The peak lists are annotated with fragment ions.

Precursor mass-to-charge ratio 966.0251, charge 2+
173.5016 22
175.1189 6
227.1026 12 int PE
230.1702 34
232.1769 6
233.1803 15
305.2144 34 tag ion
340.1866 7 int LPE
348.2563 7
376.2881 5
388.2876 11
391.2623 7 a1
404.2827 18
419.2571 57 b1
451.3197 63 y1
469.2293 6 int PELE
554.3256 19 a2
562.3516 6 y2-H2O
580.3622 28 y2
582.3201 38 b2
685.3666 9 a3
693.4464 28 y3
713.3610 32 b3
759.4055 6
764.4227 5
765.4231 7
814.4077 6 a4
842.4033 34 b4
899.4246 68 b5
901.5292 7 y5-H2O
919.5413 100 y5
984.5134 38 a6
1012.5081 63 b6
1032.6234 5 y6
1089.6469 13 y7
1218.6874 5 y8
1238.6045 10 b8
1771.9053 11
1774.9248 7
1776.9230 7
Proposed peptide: (tmtpro)-NYMEGLPELEK(tmtpro)
Match probability: 99%
Modifications: a TMTpro tag on the N-terminus and a TMTpro tag on K11
Precursor mass error: -0.5 ppm
Explained intensity: 81%
Cleavages seen: 9 of 10
Protein match: Mitogen-activated protein kinase 12 (Mapk12, Q63538)
Protein's organism: Rattus norvegicus
Observed mass: 1930.036 Da
Order not fixed by the main ion series: P7-E8

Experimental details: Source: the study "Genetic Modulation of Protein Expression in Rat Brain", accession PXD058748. Biological source: Rattus norvegicus. The sample: material: whole brain. The enzyme used for digestion was trypsin. Fragmentation by HCD; spectra measured on Orbitrap Fusion.